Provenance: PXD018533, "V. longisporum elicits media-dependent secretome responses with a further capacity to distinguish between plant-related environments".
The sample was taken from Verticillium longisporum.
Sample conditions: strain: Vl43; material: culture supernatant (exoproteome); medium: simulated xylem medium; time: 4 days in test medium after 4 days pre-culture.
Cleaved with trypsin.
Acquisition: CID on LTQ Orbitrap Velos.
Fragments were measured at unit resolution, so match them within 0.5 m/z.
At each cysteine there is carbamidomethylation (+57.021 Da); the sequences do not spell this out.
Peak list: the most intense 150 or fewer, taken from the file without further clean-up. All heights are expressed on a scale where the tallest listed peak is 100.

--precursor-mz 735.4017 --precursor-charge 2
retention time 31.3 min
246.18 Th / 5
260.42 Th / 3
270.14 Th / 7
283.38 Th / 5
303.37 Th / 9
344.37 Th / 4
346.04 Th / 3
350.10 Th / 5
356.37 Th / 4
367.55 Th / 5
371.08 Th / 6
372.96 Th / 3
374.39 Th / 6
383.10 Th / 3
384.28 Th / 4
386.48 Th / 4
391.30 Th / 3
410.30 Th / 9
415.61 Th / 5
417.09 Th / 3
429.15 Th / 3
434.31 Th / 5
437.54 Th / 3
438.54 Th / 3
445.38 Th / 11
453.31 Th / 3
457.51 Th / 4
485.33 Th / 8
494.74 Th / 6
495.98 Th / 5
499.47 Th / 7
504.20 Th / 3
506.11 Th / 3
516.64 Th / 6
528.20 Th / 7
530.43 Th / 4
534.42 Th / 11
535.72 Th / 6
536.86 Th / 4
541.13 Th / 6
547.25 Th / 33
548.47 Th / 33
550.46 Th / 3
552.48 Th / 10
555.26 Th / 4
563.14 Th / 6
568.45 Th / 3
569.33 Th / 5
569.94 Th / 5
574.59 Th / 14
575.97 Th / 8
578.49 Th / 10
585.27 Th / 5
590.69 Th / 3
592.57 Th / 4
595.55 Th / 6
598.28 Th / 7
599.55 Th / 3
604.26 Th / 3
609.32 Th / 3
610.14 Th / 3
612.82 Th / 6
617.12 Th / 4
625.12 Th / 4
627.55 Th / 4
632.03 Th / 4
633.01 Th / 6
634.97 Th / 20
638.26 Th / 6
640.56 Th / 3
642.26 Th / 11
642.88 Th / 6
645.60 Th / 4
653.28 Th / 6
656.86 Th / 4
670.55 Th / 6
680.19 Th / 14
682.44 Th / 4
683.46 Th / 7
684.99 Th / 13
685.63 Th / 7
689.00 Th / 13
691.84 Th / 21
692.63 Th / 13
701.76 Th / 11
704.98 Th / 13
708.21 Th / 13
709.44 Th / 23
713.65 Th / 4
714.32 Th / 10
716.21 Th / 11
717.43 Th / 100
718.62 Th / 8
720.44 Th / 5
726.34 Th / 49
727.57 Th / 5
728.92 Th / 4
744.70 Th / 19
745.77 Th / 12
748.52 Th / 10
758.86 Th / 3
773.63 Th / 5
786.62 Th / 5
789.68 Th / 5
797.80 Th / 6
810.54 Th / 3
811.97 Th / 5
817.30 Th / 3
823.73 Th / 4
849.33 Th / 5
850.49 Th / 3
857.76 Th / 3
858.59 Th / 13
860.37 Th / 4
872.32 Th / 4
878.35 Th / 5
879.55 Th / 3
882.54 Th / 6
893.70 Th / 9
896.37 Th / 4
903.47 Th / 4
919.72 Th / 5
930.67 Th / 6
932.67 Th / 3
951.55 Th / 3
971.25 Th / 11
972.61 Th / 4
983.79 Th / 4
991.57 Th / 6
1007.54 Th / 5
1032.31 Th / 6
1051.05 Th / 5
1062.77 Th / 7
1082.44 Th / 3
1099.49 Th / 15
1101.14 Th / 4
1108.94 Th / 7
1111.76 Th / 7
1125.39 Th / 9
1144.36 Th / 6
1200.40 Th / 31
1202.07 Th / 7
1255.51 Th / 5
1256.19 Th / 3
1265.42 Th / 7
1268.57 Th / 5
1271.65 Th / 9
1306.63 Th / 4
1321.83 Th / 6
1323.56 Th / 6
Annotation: y2 at 246.18, y3 at 303.37, y5 at 445.38, y11 at 1099.49, y12 at 1200.40, y13 at 1271.65, y14^2+ at 684.99, b3 at 270.14, b4 at 371.08, b9 at 896.37, b14 at 1323.56, b7-H2O at 708.21, b7-NH3 at 709.44, b10-H2O at 1007.54, b14-NH3 at 1306.63, a6 at 585.27
Candidates, best first:
#1 TPATQNIGLEAAGVK - 99%
Calculated monoisotopic mass: 1468.7886 Da | Mass error: +0.2 ppm | Intensity explained: 15% | Measured neutral mass: 1468.789 Da | Stretches of unproven order: Q5-L9